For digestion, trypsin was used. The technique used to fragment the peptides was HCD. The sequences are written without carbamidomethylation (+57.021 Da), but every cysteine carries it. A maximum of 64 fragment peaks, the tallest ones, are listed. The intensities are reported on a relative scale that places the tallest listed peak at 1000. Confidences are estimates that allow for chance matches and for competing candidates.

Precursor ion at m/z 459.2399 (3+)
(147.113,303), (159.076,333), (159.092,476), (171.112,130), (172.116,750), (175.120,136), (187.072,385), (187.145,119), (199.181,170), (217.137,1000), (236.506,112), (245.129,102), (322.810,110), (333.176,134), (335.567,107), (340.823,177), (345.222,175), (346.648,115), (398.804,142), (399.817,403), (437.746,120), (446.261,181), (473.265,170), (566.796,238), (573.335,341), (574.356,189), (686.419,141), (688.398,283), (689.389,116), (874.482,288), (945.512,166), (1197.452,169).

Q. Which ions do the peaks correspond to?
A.
147.11	y1+
333.18	y3+
446.26	y4+
574.36	y5+
688.40	y6+
874.48	y7+
437.75	y7++
945.51	y8+
473.27	y8++
245.13	b2+
217.14	a2+
159.08	int GE-CO
171.11	int IG
187.07	int GE
159.09	imm(W)

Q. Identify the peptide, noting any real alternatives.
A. MIGEAWNKLGEK
Estimated confidence: confident, 99%

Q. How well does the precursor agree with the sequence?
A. By calculation the m/z is 459.2395, which means an error of +0.9 ppm.